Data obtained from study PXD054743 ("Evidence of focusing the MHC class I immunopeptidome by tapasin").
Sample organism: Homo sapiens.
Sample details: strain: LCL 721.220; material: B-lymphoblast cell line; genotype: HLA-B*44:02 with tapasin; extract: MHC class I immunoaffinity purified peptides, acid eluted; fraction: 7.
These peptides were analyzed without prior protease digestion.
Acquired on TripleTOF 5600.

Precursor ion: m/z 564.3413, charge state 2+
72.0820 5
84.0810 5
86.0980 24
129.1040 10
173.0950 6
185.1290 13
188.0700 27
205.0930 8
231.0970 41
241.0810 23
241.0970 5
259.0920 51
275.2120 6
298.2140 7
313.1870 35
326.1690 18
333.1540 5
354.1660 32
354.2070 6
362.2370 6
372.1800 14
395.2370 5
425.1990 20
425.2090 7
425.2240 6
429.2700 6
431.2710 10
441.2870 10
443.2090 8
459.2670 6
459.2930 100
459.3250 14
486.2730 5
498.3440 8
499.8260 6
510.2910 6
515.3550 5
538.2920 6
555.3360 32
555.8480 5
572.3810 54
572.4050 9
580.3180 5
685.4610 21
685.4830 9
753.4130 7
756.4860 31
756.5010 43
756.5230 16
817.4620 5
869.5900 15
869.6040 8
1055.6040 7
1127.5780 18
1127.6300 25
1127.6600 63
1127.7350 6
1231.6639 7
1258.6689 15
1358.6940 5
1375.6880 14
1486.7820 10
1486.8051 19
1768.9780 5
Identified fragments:
275.21 → y2
362.24 → y3
459.29 → y4
572.38 → y5
685.46 → y6
756.50 → y7
869.59 → y8
259.09 → b2
372.18 → b3
443.21 → b4
129.10 → y1-H2O
441.29 → y4-H2O
241.08 → b2-H2O
354.17 → b3-H2O
425.20 → b4-H2O
538.29 → b5-H2O
231.10 → a2
555.34 → parent-H2O++
185.13 → int(IA)
298.21 → int(IAI)
313.19 → int(PSK)
84.08 → imm(K-NH3)
86.10 → imm(L/I)
Rank 1: EEIAIIPSKK
Probability correct: 0.99
Molecular formula: C51H90N12O16
Mass error: +7.3 ppm
Backbone bonds with an ion: 7 of 9
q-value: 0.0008
Protein match: Small ribosomal subunit protein eS17 (RPS17, P08708)
Taxon: Homo sapiens
Precursor neutral mass: 1126.668 Da
Stretches of unproven order: none